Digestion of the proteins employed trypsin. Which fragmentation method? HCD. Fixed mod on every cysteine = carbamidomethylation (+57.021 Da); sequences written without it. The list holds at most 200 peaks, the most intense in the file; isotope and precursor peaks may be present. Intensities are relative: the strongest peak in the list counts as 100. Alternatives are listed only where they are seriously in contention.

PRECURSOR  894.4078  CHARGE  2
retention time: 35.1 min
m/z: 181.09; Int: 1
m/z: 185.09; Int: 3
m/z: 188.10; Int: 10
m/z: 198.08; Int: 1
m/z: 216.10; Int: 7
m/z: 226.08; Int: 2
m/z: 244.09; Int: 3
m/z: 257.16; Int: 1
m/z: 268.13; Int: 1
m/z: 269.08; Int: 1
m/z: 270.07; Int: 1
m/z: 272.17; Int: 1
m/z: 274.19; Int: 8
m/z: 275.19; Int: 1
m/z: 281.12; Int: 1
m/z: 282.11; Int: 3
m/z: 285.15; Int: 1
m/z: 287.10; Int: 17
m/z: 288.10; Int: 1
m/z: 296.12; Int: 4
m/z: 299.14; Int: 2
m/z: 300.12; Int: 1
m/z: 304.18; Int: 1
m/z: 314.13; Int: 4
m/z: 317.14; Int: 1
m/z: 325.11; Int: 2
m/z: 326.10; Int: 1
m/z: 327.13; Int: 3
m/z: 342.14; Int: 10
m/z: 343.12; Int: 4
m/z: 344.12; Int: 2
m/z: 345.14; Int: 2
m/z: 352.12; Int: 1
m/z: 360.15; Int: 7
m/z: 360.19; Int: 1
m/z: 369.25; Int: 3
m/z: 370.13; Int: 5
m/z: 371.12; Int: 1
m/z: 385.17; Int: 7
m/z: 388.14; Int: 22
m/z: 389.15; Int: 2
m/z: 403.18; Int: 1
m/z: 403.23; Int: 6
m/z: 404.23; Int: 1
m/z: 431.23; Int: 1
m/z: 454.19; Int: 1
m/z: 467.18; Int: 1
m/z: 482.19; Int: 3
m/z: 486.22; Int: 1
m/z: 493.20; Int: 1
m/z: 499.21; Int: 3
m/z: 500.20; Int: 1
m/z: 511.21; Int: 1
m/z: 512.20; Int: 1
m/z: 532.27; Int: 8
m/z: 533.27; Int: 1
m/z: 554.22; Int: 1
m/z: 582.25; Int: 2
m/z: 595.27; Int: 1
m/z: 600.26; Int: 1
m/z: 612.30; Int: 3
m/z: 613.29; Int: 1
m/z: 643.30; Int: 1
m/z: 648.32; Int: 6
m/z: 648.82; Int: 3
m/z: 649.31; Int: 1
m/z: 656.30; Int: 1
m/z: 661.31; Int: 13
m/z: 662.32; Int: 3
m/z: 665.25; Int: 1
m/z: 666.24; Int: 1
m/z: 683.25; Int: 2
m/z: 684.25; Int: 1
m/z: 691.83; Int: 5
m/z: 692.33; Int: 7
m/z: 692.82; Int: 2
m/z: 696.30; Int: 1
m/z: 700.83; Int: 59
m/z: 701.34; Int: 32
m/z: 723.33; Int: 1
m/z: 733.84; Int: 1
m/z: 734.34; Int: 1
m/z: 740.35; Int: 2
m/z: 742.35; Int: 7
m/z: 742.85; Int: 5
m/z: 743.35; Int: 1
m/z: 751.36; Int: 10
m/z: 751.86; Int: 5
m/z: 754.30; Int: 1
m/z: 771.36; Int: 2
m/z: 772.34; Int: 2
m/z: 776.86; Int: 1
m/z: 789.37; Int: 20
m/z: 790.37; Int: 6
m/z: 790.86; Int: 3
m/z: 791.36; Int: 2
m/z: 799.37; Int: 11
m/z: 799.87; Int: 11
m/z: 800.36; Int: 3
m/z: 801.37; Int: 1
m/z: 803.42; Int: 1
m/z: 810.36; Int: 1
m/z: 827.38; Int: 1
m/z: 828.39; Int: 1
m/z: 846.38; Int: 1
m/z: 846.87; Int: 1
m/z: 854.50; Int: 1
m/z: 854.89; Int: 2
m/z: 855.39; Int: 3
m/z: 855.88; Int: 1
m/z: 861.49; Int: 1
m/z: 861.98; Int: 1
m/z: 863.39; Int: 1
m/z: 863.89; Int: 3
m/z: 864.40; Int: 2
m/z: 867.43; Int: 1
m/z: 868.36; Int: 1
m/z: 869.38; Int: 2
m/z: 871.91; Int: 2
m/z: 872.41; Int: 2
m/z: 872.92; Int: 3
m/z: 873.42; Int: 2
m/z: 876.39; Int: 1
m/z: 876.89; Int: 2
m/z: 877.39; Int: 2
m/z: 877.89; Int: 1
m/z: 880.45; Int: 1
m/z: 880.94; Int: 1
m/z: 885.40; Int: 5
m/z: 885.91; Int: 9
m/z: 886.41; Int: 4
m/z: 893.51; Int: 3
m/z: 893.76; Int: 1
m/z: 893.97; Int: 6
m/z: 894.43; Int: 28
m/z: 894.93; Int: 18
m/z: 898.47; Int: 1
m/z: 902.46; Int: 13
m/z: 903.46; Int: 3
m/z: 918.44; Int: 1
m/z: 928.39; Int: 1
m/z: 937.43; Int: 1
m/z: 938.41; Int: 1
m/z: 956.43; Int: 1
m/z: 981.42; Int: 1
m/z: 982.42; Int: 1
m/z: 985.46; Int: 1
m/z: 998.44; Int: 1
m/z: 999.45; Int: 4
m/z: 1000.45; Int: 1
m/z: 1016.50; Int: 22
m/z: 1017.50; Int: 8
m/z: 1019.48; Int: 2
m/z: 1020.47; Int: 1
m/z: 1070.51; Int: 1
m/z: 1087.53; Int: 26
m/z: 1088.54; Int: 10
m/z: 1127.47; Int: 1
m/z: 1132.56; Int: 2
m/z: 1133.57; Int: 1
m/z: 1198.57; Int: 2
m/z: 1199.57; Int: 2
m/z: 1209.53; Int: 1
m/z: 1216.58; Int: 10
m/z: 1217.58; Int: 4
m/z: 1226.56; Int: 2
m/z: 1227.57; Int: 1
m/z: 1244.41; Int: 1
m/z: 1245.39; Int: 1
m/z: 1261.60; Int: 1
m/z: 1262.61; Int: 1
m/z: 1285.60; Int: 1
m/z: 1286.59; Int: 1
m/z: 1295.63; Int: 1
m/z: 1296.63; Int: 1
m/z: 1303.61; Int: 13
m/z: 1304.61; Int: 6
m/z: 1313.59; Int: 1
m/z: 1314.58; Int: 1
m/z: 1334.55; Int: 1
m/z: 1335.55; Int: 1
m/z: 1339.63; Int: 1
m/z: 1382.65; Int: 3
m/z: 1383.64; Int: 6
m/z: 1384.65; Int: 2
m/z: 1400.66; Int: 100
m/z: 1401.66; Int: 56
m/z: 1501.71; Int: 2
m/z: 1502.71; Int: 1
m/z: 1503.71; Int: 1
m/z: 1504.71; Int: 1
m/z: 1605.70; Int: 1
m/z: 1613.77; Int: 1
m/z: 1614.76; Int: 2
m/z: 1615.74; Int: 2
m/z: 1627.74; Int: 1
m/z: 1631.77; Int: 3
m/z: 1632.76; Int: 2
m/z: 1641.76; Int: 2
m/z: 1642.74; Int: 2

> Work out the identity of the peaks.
[(274.19, "y_2 +VR"), (403.23, "y_3 +E"), (532.27, "y_4 +E"), (661.31, "y_5 +E"), (789.37, "y_6 +Q"), (902.46, "y_7 +L"), (1016.50, "y_8 +N"), (1087.53, "y_9 +A"), (1216.58, "y_10 +E"), (1303.61, "y_11 +S"), (1400.66, "y_12 +P"), (700.83, "y_12^2"), (1501.71, "y_13 +T"), (751.36, "y_13^2"), (287.10, "b_2 +(+43.01)-EN"), (388.14, "b_3 +T"), (257.16, "y_2-17"), (643.30, "y_5-18"), (771.36, "y_6-18"), (772.34, "y_6-17"), (1070.51, "y_9-17"), (1198.57, "y_10-18"), (1285.60, "y_11-18"), (1286.59, "y_11-17"), (1382.65, "y_12-18"), (1383.64, "y_12-17"), (691.83, "y_12-18^2"), (692.33, "y_12-17^2"), (742.35, "y_13-18^2"), (799.37, "y_14-18^2"), (269.08, "b_2-18"), (270.07, "b_2-17"), (370.13, "b_3-18"), (371.12, "b_3-17"), (467.18, "b_4-18"), (554.22, "b_5-18"), (754.30, "b_7-18"), (981.42, "b_9-18"), (360.15, "a_3"), (885.40, "parent-18^2"), (185.09, "int(PS)"), (188.10, "int(NT-28)"), (216.10, "int(NT)"), (296.12, "int(PSE-18)"), (314.13, "int(PSE)"), (385.17, "int(PSEA)"), (499.21, "int(PSEAN)"), (612.30, "int(PSEANL)"), (275.19, "y_2 iso1"), (389.15, "b_3 iso1"), (404.23, "y_3 iso1"), (533.27, "y_4 iso1"), (662.32, "y_5 iso1"), (692.82, "y_12-17^2 iso1"), (701.34, "y_12^2 iso1"), (742.85, "y_13-18^2 iso1"), (751.86, "y_13^2 iso1"), (790.37, "y_6 iso1"), (799.87, "y_14-18^2 iso1"), (885.91, "parent-18^2 iso1"), (886.41, "parent-18^2 iso2"), (903.46, "y_7 iso1"), (982.42, "b_9-18 iso1"), (1017.50, "y_8 iso1"), (1088.54, "y_9 iso1"), (1199.57, "y_10-18 iso1"), (1217.58, "y_10 iso1"), (1304.61, "y_11 iso1"), (1384.65, "y_12-17 iso1"), (1401.66, "y_12 iso1"), (1502.71, "y_13 iso1"), (1503.71, "y_13 iso2"), (1504.71, "y_13 iso3")]

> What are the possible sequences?
(+43.01)-ENTPSEANLQEEEVR, 0.99

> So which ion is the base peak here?
The peak at m/z 1400.66 belongs to y_12, i.e. the last 12 residues (PSEANLQEEEVR), charge 1+.

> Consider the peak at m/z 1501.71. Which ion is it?
m/z 1501.71 is assigned as y_13, that is, the last 13 residues (TPSEANLQEEEVR), charge 1+.

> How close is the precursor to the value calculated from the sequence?
Taking 894.4058 as the calculated m/z, the error equals +2.3 ppm.